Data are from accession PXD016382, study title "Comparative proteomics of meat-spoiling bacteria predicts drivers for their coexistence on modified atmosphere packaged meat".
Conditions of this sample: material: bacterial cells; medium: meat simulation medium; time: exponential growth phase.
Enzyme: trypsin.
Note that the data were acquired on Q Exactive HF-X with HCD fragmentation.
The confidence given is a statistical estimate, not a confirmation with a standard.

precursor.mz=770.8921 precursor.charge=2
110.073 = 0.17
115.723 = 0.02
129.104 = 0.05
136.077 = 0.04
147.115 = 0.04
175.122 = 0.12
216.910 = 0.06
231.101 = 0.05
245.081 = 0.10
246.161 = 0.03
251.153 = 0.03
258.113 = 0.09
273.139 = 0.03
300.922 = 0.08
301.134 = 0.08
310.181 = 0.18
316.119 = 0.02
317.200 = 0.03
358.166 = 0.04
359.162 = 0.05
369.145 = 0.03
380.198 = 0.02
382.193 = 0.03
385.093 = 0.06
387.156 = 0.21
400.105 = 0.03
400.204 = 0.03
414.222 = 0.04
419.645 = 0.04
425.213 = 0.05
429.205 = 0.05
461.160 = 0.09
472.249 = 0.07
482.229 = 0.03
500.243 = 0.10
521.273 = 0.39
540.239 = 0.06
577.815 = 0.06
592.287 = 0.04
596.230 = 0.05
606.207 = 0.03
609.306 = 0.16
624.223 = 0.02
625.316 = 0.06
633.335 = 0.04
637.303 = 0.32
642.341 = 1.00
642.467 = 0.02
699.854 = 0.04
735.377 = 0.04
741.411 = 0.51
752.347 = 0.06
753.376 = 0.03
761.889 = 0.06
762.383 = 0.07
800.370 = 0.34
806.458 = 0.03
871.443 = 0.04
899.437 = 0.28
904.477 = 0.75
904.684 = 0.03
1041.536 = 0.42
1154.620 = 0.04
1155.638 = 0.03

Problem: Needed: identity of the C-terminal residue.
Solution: R = arginine.

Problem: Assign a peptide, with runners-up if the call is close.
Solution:
  AADELHYVPNNAAR 0.99

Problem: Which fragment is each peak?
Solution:
ion	m/z
y1	175.122
y2	246.161
y3	317.200
y6	642.341
y7	741.411
y8	904.477
y9	1041.536
y9^2	521.273
y10	1154.620
y10^2	577.815
y12^2	699.854
y13^2	735.377
b3	258.113
b4	387.156
b5	500.243
b6	637.303
b7	800.370
b8	899.437
y6-NH3	625.316
y11-H2O^2	633.335
b4-H2O	369.145
b5-H2O	482.229
a4	359.162
a5	472.249
a6	609.306
a8	871.443
precursor-H2O^2	761.889
precursor-NH3^2	762.383
int DE	245.081
int LH	251.153
int HY-CO	273.139
int HY	301.134
int ADE	316.119
int DEL	358.166
int ELH	380.198
int HYV	400.204
int LHY	414.222
int ADEL	429.205
imm H	110.073
imm Y	136.077